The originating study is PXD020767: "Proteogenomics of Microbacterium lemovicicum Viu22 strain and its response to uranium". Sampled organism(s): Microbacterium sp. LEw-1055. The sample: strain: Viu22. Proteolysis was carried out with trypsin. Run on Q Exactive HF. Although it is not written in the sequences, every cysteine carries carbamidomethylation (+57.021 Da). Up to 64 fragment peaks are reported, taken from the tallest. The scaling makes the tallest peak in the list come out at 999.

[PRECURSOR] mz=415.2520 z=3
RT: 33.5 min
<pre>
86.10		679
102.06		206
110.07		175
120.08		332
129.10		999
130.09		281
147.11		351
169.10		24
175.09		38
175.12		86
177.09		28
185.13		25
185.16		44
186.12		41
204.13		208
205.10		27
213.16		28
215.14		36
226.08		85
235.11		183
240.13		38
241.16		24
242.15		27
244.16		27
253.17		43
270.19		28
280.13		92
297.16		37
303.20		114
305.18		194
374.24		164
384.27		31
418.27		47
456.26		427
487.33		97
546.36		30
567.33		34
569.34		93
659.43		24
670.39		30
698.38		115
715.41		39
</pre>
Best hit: IRADLEKLTGK, probability 99%
Chemical formula: C54H98N16O17 | Mass error: +3.7 ppm | Matched intensity: 68% | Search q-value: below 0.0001 | Protein: Small ribosomal subunit protein uS3 (rpsC, A0A147F550) | Position in protein: 91-101 | Neutral mass: 1242.734 Da | Residues whose order the peaks leave open: I1-R2, A3-D4
Annotation:
  86.10 imm(L/I)
  102.06 imm(E)
  129.10 y1-H2O
  130.09 y1-NH3
  147.11 y1
  186.12 y2-H2O
  204.13 y2
  215.14 LT internal
  253.17 b2-NH3
  270.19 b2
  305.18 y3
  418.27 y4
  456.26 b4
  546.36 y5
  569.34 b5
  670.39 a6
  698.38 b6